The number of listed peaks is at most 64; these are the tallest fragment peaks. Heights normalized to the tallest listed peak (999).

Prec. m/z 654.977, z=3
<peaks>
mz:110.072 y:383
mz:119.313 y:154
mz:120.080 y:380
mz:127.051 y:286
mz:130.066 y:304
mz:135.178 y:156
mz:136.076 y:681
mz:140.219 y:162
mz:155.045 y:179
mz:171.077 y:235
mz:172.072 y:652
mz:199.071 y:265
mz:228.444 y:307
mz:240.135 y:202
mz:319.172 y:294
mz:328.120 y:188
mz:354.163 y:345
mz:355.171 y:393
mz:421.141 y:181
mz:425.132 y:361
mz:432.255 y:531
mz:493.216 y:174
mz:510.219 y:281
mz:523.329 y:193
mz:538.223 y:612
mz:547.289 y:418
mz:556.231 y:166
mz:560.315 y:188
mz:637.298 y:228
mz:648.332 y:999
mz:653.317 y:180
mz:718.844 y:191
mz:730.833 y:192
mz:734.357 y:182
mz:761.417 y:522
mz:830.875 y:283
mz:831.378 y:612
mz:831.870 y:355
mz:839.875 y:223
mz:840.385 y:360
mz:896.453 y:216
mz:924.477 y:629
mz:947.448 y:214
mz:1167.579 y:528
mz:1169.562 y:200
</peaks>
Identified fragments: {"y3": 319.17, "y4": 432.26, "y5": 547.29, "y6": 648.33, "y7": 761.42, "y8": 924.48, "y10": 1167.58, "y14++": 839.88, "b2": 172.07, "y14-H2O++": 830.88, "y14-NH3++": 831.38, "b2-NH3": 155.05, "imm(H)": 110.07, "imm(Y)": 136.08}
Best candidate: GNIQDMHGWYLTDLSGR
Estimated probability: 0.99
Modified residues: none
Calculated mass: 1961.9054 Da
Backbone bonds with an ion: 9 of 16
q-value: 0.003
Stretches of unproven order: G1-N2, Q4-H7, G8-W9, S15-R17

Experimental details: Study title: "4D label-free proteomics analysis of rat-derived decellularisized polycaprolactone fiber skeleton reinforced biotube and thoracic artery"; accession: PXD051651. The origin of the sample is Rattus norvegicus. Conditions of this sample: material: decellularized polycaprolactone fiber reinforced biotube. The protease here was trypsin. Measured on Orbitrap Fusion (HCD).